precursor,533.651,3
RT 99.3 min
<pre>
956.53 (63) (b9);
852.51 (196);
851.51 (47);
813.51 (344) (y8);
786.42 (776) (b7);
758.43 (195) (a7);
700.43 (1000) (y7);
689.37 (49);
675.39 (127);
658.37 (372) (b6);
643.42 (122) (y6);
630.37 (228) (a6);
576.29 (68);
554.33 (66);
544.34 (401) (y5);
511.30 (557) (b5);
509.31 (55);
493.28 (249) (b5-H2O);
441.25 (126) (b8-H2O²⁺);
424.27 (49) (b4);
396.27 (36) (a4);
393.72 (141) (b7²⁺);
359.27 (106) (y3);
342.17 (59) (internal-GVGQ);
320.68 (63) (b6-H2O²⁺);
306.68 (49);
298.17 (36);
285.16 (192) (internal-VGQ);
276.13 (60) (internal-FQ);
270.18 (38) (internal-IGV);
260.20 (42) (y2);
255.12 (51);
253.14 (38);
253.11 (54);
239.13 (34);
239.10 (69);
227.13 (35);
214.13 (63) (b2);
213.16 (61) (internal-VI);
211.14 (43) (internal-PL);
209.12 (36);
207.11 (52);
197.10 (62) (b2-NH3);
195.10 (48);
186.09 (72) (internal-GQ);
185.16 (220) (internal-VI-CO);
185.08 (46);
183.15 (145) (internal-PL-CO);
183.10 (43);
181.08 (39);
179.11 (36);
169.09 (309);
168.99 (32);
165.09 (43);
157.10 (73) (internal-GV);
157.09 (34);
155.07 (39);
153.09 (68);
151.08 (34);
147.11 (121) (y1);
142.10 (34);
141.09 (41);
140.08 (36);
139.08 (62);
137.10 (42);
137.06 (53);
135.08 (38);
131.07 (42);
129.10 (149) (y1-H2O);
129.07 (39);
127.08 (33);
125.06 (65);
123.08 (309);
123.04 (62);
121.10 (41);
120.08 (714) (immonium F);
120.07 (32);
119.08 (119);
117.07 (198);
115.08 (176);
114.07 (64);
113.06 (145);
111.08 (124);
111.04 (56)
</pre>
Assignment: GRPLSFQIGVGQVIK (confidence 99%)
Modifications: none; Calculated monoisotopic mass: 1597.9304 Da; Share of listed intensity explained: 66%; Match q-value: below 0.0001; Protein: peptidylprolyl isomerase (CHLRE_16g675550v5, A0A2K3CVF0); Organism: Chlamydomonas reinhardtii; Order not shown by the fragments: G1-R2, P3-L4, G11-Q12

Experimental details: Sample species: Chlamydomonas reinhardtii. Experimental condition: material: soluble secretome of mating gametes; extract: SDS-PAGE gel slice, tryptic digest. Peptides were generated by digestion with trypsin. Measurements were performed with Orbitrap Fusion as the instrument.